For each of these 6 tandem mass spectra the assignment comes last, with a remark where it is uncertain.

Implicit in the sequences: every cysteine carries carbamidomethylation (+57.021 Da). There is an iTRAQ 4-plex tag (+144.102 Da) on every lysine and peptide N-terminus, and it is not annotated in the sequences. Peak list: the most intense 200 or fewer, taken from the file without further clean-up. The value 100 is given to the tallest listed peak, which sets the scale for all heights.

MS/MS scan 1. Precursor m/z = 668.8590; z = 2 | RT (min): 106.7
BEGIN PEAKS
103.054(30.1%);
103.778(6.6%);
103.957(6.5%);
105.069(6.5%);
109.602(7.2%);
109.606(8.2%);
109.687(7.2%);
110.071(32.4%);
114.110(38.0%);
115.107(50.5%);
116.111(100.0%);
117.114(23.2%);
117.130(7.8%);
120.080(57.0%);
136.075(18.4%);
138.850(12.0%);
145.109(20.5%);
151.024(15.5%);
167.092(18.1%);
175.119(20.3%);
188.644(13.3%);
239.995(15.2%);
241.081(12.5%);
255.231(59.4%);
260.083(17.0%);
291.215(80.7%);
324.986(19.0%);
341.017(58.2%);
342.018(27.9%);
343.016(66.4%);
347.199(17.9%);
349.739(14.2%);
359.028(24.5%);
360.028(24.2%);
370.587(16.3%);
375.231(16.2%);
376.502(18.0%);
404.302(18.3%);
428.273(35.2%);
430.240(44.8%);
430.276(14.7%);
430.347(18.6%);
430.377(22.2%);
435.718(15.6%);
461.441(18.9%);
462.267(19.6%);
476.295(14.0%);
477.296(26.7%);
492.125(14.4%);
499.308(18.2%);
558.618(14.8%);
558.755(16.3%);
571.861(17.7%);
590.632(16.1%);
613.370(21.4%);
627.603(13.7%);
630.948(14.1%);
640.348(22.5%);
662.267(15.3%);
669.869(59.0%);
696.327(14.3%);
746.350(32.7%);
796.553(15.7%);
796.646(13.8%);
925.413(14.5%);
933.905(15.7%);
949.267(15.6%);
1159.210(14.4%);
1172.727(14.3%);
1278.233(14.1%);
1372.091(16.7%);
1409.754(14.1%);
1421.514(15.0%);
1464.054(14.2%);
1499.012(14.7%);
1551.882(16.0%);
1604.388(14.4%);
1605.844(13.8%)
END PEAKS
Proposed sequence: no reliable match

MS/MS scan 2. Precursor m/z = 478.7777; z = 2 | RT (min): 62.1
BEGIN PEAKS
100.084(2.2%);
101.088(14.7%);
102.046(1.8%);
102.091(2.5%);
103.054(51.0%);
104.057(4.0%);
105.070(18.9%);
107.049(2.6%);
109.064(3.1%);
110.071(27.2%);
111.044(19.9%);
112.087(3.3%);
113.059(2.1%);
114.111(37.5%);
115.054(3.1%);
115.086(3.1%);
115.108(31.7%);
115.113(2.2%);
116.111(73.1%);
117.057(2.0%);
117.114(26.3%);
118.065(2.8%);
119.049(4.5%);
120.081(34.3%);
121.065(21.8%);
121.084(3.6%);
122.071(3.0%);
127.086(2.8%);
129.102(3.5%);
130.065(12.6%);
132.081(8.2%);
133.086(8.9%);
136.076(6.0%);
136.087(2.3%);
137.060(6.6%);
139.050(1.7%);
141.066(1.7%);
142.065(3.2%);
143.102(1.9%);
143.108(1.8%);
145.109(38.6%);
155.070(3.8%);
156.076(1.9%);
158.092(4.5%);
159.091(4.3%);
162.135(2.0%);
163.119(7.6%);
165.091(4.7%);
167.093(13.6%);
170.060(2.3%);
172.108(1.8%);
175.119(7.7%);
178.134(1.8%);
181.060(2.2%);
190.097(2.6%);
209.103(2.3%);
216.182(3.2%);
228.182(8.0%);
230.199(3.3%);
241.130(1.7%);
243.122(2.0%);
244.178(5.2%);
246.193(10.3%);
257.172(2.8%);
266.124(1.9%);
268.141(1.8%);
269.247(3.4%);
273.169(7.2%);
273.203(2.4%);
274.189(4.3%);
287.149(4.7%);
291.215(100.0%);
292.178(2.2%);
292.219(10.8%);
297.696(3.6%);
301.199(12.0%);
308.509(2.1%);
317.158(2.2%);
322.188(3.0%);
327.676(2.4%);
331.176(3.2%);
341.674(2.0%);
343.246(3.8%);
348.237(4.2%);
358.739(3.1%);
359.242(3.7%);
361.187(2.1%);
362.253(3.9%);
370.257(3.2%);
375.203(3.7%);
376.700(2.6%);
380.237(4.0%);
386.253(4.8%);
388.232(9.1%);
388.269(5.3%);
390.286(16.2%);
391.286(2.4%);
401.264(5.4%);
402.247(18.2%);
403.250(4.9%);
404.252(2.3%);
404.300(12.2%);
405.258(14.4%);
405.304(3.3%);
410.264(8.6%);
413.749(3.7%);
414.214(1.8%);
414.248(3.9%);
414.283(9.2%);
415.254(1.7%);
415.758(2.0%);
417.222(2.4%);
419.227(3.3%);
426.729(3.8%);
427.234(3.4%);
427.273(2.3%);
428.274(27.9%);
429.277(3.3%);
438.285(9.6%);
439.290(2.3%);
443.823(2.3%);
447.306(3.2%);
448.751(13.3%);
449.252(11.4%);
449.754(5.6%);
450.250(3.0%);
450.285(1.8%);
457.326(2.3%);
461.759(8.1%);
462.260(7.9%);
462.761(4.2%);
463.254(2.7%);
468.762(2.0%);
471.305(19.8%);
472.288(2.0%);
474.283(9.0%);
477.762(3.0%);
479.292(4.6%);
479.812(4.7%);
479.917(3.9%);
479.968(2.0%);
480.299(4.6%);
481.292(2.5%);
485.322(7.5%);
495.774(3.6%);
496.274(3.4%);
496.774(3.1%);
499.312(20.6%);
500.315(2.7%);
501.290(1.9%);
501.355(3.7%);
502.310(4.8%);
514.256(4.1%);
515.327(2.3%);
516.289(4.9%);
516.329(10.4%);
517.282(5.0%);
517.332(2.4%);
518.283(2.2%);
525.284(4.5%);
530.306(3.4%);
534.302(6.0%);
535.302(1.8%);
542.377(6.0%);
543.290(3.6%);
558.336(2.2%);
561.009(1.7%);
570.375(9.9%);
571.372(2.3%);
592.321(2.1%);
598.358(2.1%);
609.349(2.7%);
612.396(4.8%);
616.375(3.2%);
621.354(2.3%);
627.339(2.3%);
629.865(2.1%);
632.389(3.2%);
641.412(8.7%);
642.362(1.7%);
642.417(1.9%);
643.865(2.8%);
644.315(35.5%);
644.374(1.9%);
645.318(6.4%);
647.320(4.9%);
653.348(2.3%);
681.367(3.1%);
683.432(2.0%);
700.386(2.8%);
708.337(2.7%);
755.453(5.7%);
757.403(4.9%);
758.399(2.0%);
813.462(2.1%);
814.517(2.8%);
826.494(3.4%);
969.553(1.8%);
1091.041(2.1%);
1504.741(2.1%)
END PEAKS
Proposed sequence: no confident match

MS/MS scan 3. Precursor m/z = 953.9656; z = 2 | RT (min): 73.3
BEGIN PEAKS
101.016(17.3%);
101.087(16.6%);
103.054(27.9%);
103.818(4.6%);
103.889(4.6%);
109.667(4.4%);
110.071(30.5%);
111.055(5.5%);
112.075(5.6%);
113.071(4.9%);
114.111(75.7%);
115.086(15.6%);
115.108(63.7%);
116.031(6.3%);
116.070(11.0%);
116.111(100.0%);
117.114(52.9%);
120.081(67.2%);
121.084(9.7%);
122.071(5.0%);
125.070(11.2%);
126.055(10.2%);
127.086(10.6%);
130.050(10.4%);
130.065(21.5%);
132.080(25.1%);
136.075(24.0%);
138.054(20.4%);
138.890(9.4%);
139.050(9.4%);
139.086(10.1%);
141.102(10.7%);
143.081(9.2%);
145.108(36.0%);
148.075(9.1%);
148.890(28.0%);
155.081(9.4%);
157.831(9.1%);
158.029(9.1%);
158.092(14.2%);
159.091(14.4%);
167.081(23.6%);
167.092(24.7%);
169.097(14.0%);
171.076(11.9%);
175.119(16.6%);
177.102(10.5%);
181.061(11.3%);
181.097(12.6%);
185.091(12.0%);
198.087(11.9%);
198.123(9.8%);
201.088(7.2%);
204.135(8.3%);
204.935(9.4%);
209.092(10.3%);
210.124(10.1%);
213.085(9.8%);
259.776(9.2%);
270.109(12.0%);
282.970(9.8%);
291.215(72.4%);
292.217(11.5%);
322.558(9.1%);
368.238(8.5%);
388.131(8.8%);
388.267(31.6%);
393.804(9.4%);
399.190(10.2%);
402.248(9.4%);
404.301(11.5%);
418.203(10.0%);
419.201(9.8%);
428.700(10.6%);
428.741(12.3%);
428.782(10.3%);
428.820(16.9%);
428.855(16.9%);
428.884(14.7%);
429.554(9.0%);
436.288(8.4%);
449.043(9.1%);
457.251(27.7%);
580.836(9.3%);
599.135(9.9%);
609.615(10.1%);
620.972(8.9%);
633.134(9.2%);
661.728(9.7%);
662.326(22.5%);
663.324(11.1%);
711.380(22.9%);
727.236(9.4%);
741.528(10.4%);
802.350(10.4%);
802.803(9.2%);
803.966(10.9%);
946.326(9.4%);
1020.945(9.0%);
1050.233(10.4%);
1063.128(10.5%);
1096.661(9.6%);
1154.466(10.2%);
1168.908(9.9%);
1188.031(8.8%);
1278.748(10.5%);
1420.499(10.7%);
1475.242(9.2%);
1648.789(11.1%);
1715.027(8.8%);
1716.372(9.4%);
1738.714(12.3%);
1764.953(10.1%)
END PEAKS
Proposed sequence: no confident match

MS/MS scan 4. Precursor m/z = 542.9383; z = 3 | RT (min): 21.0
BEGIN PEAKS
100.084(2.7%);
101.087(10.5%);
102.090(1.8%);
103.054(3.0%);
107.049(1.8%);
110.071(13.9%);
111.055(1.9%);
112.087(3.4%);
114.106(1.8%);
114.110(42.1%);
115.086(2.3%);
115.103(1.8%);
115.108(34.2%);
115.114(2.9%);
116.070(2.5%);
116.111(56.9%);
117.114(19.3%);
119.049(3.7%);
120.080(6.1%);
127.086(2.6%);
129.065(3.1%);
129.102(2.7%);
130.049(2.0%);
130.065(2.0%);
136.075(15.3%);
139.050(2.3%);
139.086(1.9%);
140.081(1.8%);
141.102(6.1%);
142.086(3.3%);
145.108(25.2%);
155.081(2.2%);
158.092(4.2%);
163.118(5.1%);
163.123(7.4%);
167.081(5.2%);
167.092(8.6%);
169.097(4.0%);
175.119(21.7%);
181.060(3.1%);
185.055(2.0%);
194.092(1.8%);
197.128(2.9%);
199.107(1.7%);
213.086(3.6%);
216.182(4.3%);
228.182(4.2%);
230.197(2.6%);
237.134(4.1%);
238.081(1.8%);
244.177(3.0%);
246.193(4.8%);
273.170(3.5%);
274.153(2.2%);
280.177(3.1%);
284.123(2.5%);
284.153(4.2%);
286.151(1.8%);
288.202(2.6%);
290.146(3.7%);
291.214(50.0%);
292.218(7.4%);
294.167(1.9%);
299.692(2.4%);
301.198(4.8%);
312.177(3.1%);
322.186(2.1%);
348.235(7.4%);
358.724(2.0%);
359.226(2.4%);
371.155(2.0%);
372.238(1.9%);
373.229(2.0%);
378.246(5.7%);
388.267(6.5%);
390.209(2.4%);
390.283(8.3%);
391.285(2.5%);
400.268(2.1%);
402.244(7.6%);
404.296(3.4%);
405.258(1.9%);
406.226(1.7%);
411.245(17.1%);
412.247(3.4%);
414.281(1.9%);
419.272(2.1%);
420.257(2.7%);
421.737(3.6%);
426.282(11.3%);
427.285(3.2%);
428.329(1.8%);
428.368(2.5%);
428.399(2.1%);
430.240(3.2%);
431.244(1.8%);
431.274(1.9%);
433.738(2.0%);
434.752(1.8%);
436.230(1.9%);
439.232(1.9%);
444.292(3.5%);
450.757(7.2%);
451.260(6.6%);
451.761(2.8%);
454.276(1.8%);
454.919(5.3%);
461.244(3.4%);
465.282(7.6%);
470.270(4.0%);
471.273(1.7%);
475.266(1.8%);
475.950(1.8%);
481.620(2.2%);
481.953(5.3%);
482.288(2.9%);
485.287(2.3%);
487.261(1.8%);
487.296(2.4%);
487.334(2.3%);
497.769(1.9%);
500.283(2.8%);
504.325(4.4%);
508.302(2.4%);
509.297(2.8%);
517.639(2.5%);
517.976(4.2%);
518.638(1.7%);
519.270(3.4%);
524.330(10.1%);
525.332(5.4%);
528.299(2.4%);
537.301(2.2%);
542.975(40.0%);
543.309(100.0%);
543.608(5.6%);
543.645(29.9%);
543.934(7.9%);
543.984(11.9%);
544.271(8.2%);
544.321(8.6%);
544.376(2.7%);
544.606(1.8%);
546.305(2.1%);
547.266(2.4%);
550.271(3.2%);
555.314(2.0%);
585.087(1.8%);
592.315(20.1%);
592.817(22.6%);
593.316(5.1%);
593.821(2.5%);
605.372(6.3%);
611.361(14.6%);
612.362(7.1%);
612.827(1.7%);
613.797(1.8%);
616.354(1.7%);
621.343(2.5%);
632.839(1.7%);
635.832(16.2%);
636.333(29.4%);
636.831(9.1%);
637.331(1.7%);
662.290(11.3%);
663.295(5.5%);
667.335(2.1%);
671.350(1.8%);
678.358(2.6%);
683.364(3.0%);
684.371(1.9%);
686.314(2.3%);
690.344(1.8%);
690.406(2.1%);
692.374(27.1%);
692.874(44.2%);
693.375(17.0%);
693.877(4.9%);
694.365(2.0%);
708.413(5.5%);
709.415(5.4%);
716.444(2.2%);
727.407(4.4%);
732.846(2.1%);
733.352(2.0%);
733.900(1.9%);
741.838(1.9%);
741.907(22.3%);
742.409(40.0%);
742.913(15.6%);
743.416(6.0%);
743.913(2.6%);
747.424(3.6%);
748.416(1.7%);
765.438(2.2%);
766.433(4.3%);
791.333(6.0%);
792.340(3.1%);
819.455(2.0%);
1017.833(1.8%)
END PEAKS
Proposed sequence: none found

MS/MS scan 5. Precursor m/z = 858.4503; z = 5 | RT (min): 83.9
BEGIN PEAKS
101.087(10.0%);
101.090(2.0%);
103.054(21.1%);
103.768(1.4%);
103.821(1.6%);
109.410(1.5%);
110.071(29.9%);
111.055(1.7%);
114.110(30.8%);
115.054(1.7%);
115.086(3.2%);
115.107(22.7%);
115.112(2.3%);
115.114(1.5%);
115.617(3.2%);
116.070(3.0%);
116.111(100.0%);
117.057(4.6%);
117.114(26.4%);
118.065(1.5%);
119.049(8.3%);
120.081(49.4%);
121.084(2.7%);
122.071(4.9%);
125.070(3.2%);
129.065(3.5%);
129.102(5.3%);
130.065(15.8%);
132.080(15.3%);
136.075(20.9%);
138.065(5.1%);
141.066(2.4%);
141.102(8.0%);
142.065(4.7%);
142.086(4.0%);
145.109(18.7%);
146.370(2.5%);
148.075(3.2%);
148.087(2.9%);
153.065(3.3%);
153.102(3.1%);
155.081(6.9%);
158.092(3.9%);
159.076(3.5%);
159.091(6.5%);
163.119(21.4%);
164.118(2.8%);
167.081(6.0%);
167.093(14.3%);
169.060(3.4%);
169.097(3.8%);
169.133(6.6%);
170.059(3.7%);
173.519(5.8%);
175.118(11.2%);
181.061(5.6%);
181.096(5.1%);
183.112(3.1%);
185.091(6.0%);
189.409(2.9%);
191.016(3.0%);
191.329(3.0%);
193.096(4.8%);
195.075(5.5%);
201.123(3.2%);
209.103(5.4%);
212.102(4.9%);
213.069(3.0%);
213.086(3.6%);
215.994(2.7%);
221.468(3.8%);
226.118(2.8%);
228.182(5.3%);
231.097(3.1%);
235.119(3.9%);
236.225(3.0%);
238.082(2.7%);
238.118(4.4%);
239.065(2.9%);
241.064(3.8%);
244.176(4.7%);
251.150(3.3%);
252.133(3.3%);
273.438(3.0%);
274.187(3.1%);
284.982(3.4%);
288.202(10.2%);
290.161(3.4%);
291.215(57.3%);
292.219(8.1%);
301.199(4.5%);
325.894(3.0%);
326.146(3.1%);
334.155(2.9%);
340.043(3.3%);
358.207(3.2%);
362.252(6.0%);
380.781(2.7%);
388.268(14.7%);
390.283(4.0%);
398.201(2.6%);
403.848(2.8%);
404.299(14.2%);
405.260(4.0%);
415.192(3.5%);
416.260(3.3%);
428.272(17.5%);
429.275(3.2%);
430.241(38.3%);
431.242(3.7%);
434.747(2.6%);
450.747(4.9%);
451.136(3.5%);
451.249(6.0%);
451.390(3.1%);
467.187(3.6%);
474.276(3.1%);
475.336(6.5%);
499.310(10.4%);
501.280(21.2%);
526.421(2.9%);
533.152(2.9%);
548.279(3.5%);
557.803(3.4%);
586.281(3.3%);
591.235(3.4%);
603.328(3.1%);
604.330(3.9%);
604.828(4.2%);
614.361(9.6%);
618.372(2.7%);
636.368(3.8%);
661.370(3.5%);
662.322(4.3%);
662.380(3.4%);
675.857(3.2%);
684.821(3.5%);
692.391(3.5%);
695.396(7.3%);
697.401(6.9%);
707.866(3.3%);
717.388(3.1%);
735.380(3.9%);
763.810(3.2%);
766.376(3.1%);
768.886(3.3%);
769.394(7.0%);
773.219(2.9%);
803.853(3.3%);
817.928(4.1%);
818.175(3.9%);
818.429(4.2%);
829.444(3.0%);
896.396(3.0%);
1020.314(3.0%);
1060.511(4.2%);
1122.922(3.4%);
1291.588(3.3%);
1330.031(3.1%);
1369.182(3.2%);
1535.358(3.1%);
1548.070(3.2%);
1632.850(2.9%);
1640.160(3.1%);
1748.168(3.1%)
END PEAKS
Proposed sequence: no peptide assigned

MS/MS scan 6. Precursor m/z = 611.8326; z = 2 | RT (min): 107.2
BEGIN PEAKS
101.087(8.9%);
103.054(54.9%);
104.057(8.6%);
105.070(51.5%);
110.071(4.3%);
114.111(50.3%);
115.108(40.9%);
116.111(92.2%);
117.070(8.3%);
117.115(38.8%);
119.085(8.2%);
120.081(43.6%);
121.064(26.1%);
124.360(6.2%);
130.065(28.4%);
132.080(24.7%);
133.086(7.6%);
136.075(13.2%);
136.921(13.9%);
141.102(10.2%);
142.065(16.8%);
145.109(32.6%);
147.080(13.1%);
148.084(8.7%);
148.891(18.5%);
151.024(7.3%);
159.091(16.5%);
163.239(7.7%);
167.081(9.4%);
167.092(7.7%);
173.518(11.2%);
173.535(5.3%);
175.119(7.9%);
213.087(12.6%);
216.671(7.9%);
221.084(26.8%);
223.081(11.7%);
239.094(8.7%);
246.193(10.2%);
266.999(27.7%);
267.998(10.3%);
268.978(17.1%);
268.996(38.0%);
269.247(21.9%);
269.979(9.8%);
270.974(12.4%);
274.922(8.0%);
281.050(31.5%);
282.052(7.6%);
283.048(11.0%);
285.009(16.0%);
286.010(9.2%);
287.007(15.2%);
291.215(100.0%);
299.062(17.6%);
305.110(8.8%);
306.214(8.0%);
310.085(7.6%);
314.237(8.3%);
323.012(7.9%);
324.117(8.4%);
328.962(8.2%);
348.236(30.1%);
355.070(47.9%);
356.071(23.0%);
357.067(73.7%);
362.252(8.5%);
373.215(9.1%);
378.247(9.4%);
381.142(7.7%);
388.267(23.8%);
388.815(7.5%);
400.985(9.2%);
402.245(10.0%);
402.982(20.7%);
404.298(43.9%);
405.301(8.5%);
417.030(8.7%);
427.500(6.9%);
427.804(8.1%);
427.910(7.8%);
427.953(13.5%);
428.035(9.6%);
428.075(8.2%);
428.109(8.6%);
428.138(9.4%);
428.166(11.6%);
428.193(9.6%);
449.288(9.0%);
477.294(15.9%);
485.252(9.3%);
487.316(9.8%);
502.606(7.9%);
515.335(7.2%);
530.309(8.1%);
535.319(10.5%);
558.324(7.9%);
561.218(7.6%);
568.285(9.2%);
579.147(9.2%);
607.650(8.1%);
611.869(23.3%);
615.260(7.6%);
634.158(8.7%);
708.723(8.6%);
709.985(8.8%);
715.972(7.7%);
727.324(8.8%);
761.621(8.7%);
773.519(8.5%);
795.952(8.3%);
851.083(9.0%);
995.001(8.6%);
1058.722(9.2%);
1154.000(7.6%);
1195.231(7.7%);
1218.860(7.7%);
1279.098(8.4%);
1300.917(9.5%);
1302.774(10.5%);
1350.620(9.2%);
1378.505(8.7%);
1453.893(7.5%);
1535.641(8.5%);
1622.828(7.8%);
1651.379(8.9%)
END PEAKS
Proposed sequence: no confident match

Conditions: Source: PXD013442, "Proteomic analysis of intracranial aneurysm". Sample from Homo sapiens. Recorded for this sample: material: brain vessel tissue; groups in itraq mix: control and three intracranial aneurysm subgroups (pooled). Proteolysis was carried out with trypsin. Instrument = LTQ Orbitrap; fragmentation = HCD.